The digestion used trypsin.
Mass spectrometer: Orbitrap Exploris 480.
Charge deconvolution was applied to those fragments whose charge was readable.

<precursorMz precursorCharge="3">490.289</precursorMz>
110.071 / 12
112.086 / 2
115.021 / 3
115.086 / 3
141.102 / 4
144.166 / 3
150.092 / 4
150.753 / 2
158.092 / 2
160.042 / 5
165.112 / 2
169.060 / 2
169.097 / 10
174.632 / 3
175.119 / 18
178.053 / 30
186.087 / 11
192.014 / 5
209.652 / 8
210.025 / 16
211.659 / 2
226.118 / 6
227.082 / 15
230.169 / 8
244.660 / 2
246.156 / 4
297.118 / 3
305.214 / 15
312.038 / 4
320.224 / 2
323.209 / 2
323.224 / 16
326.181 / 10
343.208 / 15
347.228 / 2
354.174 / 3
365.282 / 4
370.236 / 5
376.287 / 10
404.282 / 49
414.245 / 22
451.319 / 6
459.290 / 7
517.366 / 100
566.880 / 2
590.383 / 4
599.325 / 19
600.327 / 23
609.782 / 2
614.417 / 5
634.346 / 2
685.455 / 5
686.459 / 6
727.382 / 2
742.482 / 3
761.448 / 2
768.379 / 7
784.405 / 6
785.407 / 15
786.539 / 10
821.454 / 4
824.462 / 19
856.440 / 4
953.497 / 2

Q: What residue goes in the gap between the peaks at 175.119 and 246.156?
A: The separation is 71.037, consistent with alanine (A) at residue mass 71.037.

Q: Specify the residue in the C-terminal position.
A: R, arginine.

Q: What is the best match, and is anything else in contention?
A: [TMTpro]-VLPAGQGQAPAR (almost certain)

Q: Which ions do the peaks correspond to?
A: 175.12: y1 | 246.16: y2 | 343.21: y3 | 414.25: y4 | 599.33: y6 | 727.38: y7 | 784.41: y8 | 404.28: b1 | 517.37: b2 | 614.42: b3 | 685.46: b4 | 742.48: b5 | 158.09: y1-NH3 | 326.18: y3-NH3 | 376.29: a1 | 141.10: PA-CO internal | 169.10: PA internal | 186.09: GQ internal | 226.12: PAG internal | 354.17: PAGQ internal | 112.09: imm(R-NH3) | 305.21: whole tag